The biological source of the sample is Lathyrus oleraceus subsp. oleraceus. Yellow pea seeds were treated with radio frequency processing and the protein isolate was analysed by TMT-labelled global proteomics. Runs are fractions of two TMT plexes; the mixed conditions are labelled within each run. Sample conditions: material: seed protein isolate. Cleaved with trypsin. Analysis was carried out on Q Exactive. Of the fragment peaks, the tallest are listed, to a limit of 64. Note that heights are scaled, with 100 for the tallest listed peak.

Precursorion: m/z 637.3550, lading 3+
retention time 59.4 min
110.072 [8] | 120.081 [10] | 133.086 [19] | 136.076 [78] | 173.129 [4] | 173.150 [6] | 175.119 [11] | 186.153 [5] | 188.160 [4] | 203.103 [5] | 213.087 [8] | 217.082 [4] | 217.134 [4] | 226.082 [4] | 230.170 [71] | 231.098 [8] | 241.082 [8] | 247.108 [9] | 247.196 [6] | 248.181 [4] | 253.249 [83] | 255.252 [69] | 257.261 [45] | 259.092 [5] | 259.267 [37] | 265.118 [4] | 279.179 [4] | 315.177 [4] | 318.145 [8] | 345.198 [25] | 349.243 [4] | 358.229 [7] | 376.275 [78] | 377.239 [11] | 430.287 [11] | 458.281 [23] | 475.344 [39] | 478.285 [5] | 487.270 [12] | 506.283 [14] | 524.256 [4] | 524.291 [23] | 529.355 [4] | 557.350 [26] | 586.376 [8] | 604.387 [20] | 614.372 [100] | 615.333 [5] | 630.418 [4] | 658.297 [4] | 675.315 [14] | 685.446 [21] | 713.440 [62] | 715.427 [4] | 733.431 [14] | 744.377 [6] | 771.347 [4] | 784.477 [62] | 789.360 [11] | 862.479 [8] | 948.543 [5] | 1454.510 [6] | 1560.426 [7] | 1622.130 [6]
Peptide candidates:
1) [+229.1629]-DLVGVAYTEEEVK[+229.1629] - high
Monoisotopic mass: 1909.0450 Da
Share of listed intensity explained: 59%
Source protein: Cytochrome c domain-containing protein (KIW84_012175, A0A9D5GVW0)
Organism: Pisum sativum
Observed mass: 1909.043 Da
Residues whose order the peaks leave open: Y7-T8
Peak labels: 136.076 -> immonium Y, 203.103 -> internal TE-CO, 213.087 -> internal TE-H2O, 230.170 -> whole tag, 231.098 -> internal TE, 241.082 -> internal EE-H2O, 247.108 -> internal YT-H2O, 259.092 -> internal EE, 265.118 -> internal YT, 345.198 -> b1, 376.275 -> y1, 430.287 -> a2, 458.281 -> b2, 475.344 -> y2, 529.355 -> a3, 557.350 -> b3, 586.376 -> y3-H2O, 604.387 -> y3, 614.372 -> b4, 685.446 -> a5, 713.440 -> b5, 733.431 -> y4, 784.477 -> b6, 862.479 -> y5